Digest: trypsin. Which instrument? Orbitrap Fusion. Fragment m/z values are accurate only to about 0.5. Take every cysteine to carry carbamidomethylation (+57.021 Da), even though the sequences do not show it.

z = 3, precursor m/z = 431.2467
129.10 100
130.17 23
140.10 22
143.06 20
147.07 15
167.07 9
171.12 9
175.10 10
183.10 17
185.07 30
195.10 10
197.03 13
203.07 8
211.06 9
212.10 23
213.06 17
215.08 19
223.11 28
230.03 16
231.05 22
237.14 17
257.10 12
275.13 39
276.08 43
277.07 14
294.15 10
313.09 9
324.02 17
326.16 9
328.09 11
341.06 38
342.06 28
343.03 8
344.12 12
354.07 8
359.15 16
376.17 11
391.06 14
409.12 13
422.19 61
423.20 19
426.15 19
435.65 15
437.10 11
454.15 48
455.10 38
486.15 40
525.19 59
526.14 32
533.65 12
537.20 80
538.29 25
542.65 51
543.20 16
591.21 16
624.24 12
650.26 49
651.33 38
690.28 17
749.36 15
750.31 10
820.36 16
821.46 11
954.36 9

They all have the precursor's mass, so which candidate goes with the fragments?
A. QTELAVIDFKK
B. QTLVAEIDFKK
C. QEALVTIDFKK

Option A.

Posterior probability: 99%
Explained peaks:
129.10 y1-H2O
537.20 y4
422.19 y3
650.26 y5
454.15 b4-H2O
275.13 y2
341.06 b3-H2O
538.29 y4 M+1
423.20 y3 M+1
230.03 b2
543.20 b5
820.36 y7
359.15 b3
147.07 y1
749.36 y6
435.65 b8 2+
257.10 y2-H2O
821.46 y7 M+1
750.31 y6 M+1
326.16 y5 2+